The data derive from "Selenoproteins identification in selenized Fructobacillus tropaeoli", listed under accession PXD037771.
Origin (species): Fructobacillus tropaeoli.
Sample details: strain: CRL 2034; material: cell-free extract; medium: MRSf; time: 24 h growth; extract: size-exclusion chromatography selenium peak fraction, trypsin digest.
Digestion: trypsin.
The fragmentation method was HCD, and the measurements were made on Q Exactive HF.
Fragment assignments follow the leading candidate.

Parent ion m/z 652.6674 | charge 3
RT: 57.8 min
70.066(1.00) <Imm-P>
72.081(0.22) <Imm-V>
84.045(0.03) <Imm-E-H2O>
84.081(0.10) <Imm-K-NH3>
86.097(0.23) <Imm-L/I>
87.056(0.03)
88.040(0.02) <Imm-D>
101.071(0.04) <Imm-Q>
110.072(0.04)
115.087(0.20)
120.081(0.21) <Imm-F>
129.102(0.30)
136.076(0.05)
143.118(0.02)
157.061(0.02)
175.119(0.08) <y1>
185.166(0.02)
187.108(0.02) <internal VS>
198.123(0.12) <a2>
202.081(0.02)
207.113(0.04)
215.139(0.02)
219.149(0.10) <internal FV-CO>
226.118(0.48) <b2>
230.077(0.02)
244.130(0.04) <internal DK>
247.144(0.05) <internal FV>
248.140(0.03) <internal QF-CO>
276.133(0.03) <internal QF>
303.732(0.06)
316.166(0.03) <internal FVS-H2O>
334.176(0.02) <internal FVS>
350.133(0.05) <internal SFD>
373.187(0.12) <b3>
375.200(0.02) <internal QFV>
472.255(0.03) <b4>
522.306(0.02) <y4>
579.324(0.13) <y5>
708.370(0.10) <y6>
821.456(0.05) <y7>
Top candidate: PQFVSFDADKLEGTFVR - 0.99
Modified residues: none
Elemental formula: C90H134N22O27
Calculated monoisotopic mass: 1954.9789 Da
Explained intensity: 80%
Bond coverage: 8 of 16
From protein: Small ribosomal subunit protein uS4 (rpsD, A0A3F3HEL2)
Protein's organism: Fructobacillus tropaeoli